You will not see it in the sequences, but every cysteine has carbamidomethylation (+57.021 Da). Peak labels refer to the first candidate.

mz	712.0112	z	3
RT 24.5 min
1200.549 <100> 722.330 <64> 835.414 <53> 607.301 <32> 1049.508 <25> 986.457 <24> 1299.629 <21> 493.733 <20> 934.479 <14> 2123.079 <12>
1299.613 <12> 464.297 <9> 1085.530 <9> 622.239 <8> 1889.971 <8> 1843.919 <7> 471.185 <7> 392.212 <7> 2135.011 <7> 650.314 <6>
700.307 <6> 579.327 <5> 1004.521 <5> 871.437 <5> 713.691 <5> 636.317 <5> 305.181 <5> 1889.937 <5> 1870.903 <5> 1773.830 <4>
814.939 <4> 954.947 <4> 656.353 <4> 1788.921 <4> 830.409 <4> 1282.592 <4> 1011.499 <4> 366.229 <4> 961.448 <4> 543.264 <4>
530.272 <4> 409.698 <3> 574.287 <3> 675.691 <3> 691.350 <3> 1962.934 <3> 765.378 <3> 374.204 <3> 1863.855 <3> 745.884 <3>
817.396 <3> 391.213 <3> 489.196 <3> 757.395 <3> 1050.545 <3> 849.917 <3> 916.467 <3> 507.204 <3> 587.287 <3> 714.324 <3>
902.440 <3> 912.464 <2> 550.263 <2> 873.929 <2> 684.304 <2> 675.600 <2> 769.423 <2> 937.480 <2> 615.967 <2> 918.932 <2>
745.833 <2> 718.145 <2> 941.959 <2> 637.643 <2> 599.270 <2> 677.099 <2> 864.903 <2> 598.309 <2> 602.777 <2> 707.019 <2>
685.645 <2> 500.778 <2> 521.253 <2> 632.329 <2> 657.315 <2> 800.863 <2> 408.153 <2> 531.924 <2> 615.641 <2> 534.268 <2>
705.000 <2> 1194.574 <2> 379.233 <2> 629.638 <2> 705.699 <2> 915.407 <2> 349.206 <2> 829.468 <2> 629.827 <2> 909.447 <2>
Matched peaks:
m/z 305.181: y(3)
m/z 392.212: y(4)
m/z 607.301: y(6)
m/z 722.330: y(7)
m/z 835.414: y(8)
m/z 934.479: y(9)
m/z 1049.508: y(10)
m/z 464.297: b(4)
m/z 579.327: b(5)
m/z 871.437: b(7)
m/z 986.457: b(8)
m/z 493.733: b(8)++
m/z 1085.530: b(9)
m/z 543.264: b(9)++
m/z 1200.549: b(10)
m/z 1299.629: b(11)
m/z 650.314: b(11)++
m/z 374.204: y(4)-H2O
m/z 817.396: y(8)-H2O
m/z 409.698: y(8)-NH3++
m/z 916.467: y(9)-H2O
m/z 534.268: b(9)-H2O++
m/z 1282.592: b(11)-NH3
m/z 507.204: internal VDEY
Proposed peptide: KVHVDEYDVDVIDSQSASK
Confidence: secure, 99%
Competing matches: none close
Modified residues: none; Theoretical neutral mass: 2133.0226 Da; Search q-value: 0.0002; From protein: Alkyl hydroperoxide reductase subunit F (ahpF, P35340); Observed mass: 2133.012 Da; Specificity: one end was not made by the enzyme

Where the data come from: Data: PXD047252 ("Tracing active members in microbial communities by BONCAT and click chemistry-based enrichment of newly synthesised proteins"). The study's record names Saccharomyces cerevisiae and Escherichia coli str. K-12 substr. W3110. Recorded for this sample: extract: newly synthesised protein eluate (amino acid-blocked streptavidin beads). The enzyme used for digestion was trypsin. Data acquired on Bruker Daltonics timsTOF series.